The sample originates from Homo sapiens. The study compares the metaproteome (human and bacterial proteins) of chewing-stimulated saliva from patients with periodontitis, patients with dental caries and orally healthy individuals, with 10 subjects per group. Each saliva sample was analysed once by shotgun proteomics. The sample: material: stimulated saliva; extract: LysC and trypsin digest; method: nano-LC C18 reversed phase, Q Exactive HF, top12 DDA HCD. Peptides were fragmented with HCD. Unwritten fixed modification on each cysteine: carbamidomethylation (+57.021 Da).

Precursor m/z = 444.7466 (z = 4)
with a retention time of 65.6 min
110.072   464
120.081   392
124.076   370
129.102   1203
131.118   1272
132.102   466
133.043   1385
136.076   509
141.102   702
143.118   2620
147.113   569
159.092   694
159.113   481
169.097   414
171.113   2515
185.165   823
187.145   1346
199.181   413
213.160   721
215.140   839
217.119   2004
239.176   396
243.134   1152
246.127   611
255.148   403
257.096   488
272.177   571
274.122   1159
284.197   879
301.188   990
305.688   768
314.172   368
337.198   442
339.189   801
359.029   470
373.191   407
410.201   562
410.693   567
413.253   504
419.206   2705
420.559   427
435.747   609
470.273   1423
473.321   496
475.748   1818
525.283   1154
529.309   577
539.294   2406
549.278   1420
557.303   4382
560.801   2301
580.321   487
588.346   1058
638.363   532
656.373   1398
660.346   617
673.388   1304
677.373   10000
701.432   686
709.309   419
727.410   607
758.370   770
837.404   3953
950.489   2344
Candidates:
* KGVAGGSVAVLCPYNRK (99%)
PTMs: only the fixed ones | Formula: C77H130N24O22S | Calculated monoisotopic mass: 1774.9512 Da | Precursor error: +3.4 ppm | Share of listed intensity explained: 69% | Source protein: Polymeric immunoglobulin receptor (PIGR, P01833) | Position in protein: 360-376 | Observed mass: 1774.957 Da | Residues the ladder does not order: K1-G5, Y14-R16
Matched peaks: 129.10 (y1-H2O) | 133.04 (C(cam) immonium) | 136.08 (Y immonium) | 143.12 (internal VA-CO) | 147.11 (y1) | 169.10 (b2-NH3) | 171.11 (internal VA) | 185.17 (internal VL-CO) | 213.16 (internal VL) | 246.13 (internal LC-CO) | 274.12 (internal LC) | 284.20 (internal AVL) | 339.19 (y5^2) | 373.19 (internal VLC) | 410.69 (y6-NH3^2) | 413.25 (b5) | 419.21 (y6^2) | 470.27 (b6) | 475.75 (y7^2) | 525.28 (y8^2) | 529.31 (a7) | 539.29 (b7-H2O) | 557.30 (b7) | 560.80 (y9^2) | 580.32 (y4) | 638.36 (b8-H2O) | 656.37 (b8) | 660.35 (y5-NH3) | 677.37 (y5) | 727.41 (b9) | 837.40 (y6) | 950.49 (y7)